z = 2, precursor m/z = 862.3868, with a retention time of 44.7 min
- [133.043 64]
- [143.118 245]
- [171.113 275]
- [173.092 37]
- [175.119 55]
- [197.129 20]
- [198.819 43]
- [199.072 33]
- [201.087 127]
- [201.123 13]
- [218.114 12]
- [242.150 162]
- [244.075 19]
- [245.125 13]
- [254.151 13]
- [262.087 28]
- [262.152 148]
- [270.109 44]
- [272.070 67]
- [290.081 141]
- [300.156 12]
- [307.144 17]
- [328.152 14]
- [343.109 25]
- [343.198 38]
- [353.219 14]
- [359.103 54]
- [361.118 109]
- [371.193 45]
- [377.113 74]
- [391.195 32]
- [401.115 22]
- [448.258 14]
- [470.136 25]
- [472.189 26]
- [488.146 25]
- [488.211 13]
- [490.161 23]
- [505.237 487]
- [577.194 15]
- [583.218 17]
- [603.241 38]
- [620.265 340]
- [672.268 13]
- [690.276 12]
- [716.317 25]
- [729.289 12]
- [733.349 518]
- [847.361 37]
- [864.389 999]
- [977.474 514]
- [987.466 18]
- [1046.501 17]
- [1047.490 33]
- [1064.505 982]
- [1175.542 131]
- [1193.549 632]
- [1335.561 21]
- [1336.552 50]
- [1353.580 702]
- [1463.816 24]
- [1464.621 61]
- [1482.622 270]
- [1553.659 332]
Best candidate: AVAEC(+57.02)ESLMLDNESR - 99%
Elemental formula: C68H114N20O28S2
Explained intensity: 94%
Backbone bonds with an ion: 13 of 14
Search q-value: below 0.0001
Precursor neutral mass: 1722.759 Da
Order not shown by the fragments: A1-V2
Peak assignments:
- [133.043 64] = C(cam) immonium
- [143.118 245] = a2
- [171.113 275] = b2
- [173.092 37] = int. AE-CO
- [175.119 55] = y1
- [197.129 20] = ?
- [198.819 43] = ?
- [199.072 33] = ?
- [201.087 127] = int. AE
- [201.123 13] = int. SL
- [218.114 12] = ?
- [242.150 162] = b3
- [244.075 19] = ?
- [245.125 13] = y2-NH3
- [254.151 13] = ?
- [262.087 28] = int. EC(+57.02)-CO
- [262.152 148] = y2
- [270.109 44] = ?
- [272.070 67] = int. EC(+57.02)-H2O
- [290.081 141] = int. EC(+57.02)
- [300.156 12] = int. VAE
- [307.144 17] = ?
- [328.152 14] = ?
- [343.109 25] = int. AEC(+57.02)-H2O
- [343.198 38] = a4
- [353.219 14] = ?
- [359.103 54] = int. C(+57.02)ES-H2O
- [361.118 109] = int. AEC(+57.02)
- [371.193 45] = b4
- [377.113 74] = int. C(+57.02)ES
- [391.195 32] = y3
- [401.115 22] = ?
- [448.258 14] = ?
- [470.136 25] = ?
- [472.189 26] = ?
- [488.146 25] = ?
- [488.211 13] = y4-NH3
- [490.161 23] = int. AEC(+57.02)E
- [505.237 487] = y4
- [577.194 15] = ?
- [583.218 17] = ?
- [603.241 38] = y5-NH3
- [620.265 340] = y5
- [672.268 13] = ?
- [690.276 12] = ?
- [716.317 25] = y6-NH3
- [729.289 12] = b7-H2O
- [733.349 518] = y6
- [847.361 37] = y7-NH3
- [864.389 999] = y7
- [977.474 514] = y8
- [987.466 18] = ?
- [1046.501 17] = y9-H2O
- [1047.490 33] = ?
- [1064.505 982] = y9
- [1175.542 131] = y10-H2O
- [1193.549 632] = y10
- [1335.561 21] = y11-H2O
- [1336.552 50] = y11-NH3
- [1353.580 702] = y11
- [1463.816 24] = ?
- [1464.621 61] = y12-H2O
- [1482.622 270] = y12
- [1553.659 332] = y13

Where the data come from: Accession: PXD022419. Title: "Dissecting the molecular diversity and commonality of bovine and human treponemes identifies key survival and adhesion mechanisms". The sample: organism: Treponema phagedenis; material: cell pellet. The protease used was trypsin. Run on Q Exactive.